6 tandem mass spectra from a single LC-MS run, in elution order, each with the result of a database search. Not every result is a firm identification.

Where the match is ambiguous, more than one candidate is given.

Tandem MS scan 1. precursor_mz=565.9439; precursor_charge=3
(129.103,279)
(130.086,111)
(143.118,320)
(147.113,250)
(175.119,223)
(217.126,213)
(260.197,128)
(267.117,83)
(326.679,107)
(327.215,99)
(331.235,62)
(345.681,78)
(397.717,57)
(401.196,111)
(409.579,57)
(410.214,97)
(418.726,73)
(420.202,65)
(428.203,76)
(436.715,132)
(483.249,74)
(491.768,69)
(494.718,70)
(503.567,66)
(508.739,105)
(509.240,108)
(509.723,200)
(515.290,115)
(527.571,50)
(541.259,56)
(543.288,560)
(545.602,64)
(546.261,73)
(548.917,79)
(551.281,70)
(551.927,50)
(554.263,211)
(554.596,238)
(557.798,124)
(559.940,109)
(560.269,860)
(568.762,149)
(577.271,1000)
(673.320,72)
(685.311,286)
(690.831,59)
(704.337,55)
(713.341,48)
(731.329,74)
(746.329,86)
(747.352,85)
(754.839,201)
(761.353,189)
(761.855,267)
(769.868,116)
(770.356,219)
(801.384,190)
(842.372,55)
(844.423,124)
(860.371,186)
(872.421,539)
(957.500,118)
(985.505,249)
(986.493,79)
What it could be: none found
Precursor neutral mass: 1694.810 Da

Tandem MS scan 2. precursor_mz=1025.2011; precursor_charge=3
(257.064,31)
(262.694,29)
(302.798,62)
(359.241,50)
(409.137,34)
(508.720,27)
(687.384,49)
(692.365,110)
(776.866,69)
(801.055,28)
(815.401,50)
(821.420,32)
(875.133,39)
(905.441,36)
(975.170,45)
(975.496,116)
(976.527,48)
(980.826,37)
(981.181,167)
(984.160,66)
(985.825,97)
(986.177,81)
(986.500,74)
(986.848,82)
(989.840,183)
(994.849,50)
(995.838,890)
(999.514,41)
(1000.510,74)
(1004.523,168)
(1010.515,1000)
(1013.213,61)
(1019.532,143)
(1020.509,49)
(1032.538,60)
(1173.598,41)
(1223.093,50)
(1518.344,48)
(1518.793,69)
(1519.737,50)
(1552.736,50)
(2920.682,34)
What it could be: unidentified
Precursor neutral mass: 3072.581 Da

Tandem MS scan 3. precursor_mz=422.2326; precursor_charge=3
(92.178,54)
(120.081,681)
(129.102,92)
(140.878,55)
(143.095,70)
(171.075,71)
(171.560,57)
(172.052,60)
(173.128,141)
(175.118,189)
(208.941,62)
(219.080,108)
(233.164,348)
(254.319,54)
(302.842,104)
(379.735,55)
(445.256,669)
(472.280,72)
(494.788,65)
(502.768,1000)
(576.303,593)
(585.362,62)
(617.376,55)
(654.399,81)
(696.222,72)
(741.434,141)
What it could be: no confident match
Precursor neutral mass: 1263.676 Da

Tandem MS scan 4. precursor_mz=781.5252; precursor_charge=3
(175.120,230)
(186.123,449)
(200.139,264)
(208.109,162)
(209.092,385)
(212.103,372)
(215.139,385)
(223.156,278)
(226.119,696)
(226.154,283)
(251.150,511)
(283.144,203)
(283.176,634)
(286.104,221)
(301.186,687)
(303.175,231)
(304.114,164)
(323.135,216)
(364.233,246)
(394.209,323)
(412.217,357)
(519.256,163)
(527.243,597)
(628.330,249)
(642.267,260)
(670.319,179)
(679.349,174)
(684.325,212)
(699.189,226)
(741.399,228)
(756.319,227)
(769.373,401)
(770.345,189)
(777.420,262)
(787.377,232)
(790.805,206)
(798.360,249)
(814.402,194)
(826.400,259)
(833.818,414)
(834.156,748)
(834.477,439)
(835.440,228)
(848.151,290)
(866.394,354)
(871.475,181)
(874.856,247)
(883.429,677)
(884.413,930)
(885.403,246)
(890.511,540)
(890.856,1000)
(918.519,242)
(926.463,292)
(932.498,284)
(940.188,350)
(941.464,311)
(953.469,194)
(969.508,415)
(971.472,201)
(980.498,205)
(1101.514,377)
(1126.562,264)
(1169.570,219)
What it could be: unknown
Precursor neutral mass: 2341.554 Da

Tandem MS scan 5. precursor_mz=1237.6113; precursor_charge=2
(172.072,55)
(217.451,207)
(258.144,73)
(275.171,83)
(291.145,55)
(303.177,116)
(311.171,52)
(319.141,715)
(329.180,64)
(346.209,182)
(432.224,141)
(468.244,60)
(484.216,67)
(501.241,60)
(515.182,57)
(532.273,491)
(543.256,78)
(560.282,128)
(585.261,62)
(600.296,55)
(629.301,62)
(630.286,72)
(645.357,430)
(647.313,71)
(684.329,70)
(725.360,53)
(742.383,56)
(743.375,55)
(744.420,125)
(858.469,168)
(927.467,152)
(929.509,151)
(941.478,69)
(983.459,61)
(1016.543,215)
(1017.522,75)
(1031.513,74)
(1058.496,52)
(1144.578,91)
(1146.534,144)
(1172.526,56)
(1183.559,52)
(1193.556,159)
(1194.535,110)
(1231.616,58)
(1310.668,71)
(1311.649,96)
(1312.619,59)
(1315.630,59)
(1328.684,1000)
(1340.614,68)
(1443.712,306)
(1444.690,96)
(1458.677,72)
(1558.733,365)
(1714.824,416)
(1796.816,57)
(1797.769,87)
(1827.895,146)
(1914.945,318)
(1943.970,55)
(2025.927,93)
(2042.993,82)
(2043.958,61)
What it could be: unidentified
Precursor neutral mass: 2473.208 Da

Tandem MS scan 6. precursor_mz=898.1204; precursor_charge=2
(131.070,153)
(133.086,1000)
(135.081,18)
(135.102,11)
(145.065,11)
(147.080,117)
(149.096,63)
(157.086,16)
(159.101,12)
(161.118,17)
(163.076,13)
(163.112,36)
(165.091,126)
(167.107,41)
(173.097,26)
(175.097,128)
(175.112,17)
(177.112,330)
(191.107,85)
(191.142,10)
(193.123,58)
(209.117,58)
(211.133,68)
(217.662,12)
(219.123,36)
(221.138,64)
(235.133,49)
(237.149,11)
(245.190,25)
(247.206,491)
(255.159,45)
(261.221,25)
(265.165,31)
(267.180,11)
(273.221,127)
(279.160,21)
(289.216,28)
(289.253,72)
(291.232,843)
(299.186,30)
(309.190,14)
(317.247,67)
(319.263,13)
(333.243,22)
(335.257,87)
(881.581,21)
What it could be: unassigned
Precursor neutral mass: 1794.226 Da

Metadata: The sample originates from Mus musculus. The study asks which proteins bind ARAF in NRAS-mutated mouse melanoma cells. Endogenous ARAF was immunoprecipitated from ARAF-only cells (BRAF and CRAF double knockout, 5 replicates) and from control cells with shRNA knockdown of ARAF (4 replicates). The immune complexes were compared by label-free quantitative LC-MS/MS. Recorded for this sample: strain: NRAS-mutated mouse melanoma cells; material: cultured melanoma cells; medium: HAM F-12 with 10% fetal bovine serum; extract: anti-ARAF immunoprecipitation, on-bead tryptic digest. Protein digestion was performed with trypsin. Mass spectrometer: Q Exactive HF-X. Fragmentation method: HCD.